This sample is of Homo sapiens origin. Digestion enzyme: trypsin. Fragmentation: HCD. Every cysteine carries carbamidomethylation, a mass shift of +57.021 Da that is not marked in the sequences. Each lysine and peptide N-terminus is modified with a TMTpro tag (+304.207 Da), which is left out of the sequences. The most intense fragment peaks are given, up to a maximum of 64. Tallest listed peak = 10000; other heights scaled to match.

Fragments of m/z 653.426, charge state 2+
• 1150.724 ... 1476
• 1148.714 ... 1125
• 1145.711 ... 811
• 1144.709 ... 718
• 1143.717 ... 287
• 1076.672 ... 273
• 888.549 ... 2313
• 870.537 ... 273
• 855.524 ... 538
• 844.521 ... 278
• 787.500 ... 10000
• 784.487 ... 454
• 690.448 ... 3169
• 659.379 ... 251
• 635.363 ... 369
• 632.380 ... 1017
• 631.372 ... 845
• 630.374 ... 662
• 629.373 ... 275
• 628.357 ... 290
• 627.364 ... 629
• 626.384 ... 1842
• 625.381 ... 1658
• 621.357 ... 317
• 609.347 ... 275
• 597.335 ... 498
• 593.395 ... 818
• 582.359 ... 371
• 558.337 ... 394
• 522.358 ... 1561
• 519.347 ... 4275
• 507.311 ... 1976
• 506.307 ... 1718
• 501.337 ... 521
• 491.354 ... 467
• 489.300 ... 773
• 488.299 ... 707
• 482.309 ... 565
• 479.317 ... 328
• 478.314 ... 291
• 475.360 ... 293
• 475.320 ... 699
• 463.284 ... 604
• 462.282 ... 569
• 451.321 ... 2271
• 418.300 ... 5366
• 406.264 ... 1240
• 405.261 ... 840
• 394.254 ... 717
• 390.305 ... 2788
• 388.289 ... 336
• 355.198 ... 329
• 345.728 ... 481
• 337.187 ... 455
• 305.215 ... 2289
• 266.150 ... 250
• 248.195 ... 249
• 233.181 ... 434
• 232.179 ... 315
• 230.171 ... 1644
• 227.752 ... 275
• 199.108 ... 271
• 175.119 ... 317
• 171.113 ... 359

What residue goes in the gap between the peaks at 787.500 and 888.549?
The match is threonine (T): gap 101.049, residue mass 101.048.

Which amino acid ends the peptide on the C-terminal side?
K, lysine.

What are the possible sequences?
* ITPPAAK, probability 99%

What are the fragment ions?
* 451.32 = y(1)
* 522.36 = y(2)
* 593.40 = y(3)
* 690.45 = y(4)
* 345.73 = y(4)^2
* 787.50 = y(5)
* 394.25 = y(5)^2
* 888.55 = y(6)
* 418.30 = b(1)
* 519.35 = b(2)
* 784.49 = b(5)
* 855.52 = b(6)
* 870.54 = y(6)-H2O
* 501.34 = b(2)-H2O
* 390.31 = a(1)
* 491.35 = a(2)
* 171.11 = int TP-CO
* 199.11 = int TP
* 266.15 = int PPA
* 337.19 = int PPAA
* 305.22 = tag ion

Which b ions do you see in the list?
b1, b2, b5 and b6.

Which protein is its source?
Nuclear pore complex protein Nup214 (NUP214, P35658), residues 669 to 675.

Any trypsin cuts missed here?
There are none.

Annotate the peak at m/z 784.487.
At m/z 784.487 the ion is b(5), which denotes the first 5 residues (ITPPA), charge 1+.